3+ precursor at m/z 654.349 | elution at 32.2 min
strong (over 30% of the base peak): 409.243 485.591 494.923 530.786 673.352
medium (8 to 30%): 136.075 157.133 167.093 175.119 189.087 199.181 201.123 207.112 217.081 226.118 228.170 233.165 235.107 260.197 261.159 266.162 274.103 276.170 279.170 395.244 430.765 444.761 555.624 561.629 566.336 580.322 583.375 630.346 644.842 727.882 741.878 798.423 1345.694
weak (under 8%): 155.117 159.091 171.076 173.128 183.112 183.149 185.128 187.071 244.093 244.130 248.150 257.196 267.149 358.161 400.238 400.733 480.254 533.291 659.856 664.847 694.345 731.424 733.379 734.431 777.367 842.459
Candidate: RQKLGPHAGDVEGHLSFL - 0.99
Modified residues: none; Chemical formula: C87H137N27O25; Share of listed intensity explained: 36%; Cleavages seen: 9 of 17; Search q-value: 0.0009; Measured neutral mass: 1960.025 Da
Fragment ions:
ion	m/z
b13++	673.352
b10++	530.786
b7++	409.243
b12++	644.842
b11++	580.322
b5-NH3	566.336
b14++	741.878
b8++	444.761
y2	279.170
y2-H2O	261.159
b15++	798.423
b13	1345.694
b7-H2O++	400.238
b7-NH3++	400.733
int. AGD	244.093

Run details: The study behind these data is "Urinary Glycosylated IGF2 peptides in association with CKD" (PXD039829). Origin (species): Homo sapiens. Urine diluted with urea/NH4OH/SDS, 20 kDa ultrafiltration, PD-10 desalting, lyophilised, reconstituted in water; CE-MS/MS on Orbitrap Velos, positive mode, HCD top 20. Sample details: material: urine; method: CE-MS/MS, Orbitrap Velos, positive mode, HCD. A protease was not used on the sample before the peptides were measured.